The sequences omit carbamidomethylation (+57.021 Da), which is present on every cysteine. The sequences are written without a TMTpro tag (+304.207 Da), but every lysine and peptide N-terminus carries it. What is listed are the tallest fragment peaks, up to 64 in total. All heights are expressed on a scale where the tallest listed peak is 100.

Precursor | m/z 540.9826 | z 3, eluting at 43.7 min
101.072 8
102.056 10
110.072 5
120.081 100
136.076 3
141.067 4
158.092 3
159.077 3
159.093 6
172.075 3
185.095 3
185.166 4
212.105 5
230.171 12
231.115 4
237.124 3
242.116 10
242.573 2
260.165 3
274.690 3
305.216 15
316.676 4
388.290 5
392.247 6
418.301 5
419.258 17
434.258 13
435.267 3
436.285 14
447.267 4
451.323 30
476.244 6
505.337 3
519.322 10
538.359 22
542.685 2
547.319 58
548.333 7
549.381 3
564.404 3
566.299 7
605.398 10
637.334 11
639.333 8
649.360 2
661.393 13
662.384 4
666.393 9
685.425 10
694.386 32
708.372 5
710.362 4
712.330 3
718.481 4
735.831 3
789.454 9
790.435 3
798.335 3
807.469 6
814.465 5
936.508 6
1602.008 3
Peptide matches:
  NQFLEFSK (confidence 99%)
Modified residues: only the fixed ones | Formula: C63[13C]14H119N13[15N]4O20 | Theoretical neutral mass: 1619.9168 Da | Precursor error: +5.6 ppm | Matched intensity: 60% | Precursor neutral mass: 1619.926 Da | Residues the ladder does not order: none
Annotation:
451.323	y1+
538.359	y2+
685.425	y3+
814.465	y4+
419.258	b1+
547.319	b2+
694.386	b3+
807.469	b4+
936.508	b5+
789.454	b4-H2O+
790.435	b4-NH3+
519.322	a2+
666.393	a3+
101.072	immonium Q
102.056	immonium E
120.081	immonium F
305.216	tag ion

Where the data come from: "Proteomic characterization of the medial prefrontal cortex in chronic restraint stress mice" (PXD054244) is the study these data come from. The sample was prepared from Mus musculus. Digestion: trypsin. Note that the instrument was Orbitrap Fusion Lumos.